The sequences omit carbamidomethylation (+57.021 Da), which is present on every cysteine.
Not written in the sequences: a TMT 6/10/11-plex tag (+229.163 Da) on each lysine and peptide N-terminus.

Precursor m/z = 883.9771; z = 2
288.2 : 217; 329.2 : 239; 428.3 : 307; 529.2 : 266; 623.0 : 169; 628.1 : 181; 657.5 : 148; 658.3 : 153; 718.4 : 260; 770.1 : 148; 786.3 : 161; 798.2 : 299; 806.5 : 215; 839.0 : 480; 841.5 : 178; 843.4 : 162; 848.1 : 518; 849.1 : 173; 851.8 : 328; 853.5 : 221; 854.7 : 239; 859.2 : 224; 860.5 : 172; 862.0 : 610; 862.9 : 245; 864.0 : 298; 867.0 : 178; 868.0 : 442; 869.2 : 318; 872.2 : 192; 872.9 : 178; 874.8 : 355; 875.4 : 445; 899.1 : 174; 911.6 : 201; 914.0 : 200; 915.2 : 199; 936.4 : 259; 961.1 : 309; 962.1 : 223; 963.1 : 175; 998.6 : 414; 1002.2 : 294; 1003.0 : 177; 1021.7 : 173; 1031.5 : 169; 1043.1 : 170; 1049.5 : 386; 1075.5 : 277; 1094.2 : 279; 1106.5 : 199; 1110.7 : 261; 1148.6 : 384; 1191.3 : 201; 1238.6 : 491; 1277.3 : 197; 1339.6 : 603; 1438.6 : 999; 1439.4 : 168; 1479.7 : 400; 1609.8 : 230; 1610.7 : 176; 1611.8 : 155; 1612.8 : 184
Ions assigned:
* 288.2 = y2
* 329.2 = b1
* 428.3 = b2
* 529.2 = b3
* 718.4 = y6
* 806.5 = b5
* 874.8 = prec-H2O^2
* 1031.5 = b7-H2O
* 1049.5 = b7
* 1075.5 = y9
* 1148.6 = b8
* 1238.6 = y10
* 1339.6 = y11
* 1438.6 = y12
* 1439.4 = y12 M+1
* 1479.7 = b11
Sequences that fit:
1) VVTYNNEVTTEIR | 0.99
Modified residues: only the fixed ones
Theoretical neutral mass: 1765.9413 Da
Error: -0.9 ppm
Matched intensity: 33%
Cleavages seen: 8 of 12
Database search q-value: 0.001
Protein: Collagen alpha-3(VI) chain (COL6A3, P12111)
Residues: 2447-2459
Species: Homo sapiens
Measured neutral mass: 1765.940 Da
Specificity: one end was not made by the enzyme

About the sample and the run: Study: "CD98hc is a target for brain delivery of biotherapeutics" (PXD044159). Organism(s): Homo sapiens. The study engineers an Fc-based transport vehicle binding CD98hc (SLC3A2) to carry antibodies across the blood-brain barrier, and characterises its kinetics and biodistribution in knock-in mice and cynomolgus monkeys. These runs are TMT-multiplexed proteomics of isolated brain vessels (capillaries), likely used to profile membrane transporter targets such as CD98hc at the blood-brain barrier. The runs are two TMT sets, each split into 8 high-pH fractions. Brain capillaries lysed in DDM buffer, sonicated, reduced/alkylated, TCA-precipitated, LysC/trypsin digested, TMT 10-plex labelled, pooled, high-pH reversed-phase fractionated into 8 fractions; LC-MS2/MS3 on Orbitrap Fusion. The peptides come from proteins digested with trypsin. How were the spectra acquired? On Orbitrap Fusion, using CID. The fragment scans are low resolution (about ±0.5 m/z).